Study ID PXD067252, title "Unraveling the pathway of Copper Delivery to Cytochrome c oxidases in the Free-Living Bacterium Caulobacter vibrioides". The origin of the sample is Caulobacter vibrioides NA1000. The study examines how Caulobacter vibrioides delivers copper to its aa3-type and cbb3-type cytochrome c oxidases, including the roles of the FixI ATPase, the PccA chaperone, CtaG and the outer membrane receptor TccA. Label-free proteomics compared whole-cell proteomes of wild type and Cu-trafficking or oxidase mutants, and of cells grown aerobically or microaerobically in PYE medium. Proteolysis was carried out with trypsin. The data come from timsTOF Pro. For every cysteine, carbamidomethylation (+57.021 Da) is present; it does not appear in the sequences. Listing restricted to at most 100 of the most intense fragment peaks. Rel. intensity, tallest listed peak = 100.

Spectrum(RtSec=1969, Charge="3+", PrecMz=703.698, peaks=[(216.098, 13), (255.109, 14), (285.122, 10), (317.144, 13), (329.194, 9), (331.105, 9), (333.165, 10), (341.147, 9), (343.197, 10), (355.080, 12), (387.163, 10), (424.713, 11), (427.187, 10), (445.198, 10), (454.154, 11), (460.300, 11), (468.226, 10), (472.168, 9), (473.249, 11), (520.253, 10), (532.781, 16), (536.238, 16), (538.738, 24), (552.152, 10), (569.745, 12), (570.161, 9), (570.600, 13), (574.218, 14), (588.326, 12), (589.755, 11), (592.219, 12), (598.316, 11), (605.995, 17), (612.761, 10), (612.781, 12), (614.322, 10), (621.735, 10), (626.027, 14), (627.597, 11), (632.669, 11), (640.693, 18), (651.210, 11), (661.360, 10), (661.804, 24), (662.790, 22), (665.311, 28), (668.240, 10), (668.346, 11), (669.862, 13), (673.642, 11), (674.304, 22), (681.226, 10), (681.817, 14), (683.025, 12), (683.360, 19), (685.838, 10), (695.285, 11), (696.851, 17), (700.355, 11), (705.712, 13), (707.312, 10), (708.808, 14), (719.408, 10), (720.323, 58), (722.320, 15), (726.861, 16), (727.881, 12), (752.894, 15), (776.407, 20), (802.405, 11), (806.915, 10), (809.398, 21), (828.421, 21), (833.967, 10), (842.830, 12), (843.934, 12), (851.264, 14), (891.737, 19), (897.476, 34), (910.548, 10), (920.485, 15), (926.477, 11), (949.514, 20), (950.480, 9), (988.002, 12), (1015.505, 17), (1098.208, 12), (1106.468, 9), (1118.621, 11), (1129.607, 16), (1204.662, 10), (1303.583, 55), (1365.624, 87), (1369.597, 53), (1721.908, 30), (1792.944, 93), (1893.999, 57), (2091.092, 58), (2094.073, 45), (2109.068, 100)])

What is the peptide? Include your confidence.
NTTAGIVKFDTIKPSEEMK, probability 99%

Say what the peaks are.
ion	m/z
y4	536.238
y6	720.323
y7^2+	424.713
y13^2+	776.407
y15	1721.908
y16	1792.944
y17	1893.999
b2	216.098
b3	317.144
b5	445.198
b5-18	427.187

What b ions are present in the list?
b2, b3 and b5.

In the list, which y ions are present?
y4, y6, y7, y13, y15, y16 and y17.